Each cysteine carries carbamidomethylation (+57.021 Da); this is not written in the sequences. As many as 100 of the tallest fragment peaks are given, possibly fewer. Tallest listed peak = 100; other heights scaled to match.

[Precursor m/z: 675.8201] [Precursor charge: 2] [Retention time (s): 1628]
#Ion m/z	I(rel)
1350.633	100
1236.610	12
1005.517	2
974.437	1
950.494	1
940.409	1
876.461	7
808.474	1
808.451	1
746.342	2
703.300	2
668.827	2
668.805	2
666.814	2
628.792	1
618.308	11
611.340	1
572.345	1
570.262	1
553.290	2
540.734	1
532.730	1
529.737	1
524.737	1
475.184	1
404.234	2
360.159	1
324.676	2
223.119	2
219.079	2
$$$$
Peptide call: DMLDLDSETRR, good
Mods: none | Calculated monoisotopic mass: 1349.6245 Da | Precursor error: +0.8 ppm | Share of listed intensity explained: 78% | Bonds covered: 4 of 10 | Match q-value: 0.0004 | Neutral mass: 1349.626 Da | Order taken from the database: M2-L3, L5-D6, S7-R11
Fragment annotation: 219.08 is a2, 324.68 is y5(2+), 360.16 is b3, 475.18 is b4, 570.26 is b5-18, 618.31 is y10(2+), 666.81 is prec-18(2+), 703.30 is b6, 746.34 is y6-17, 876.46 is y7, 1350.63 is prec

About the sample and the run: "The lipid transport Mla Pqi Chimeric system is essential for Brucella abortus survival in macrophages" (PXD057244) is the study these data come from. The sample under study is from Brucella abortus. Cells lysed with DDM buffer and sonicated; avidin blocking; MpcA-StrepTag affinity purification on MagStrep XT beads; FASP tryptic digestion; LC-MS/MS on a timsTOF Pro. Experimental condition: material: cell lysate; extract: Strep-tag affinity pull-down of MpcA (MagStrep XT beads). Digestion was done with trypsin. Spectra were acquired on timsTOF Pro.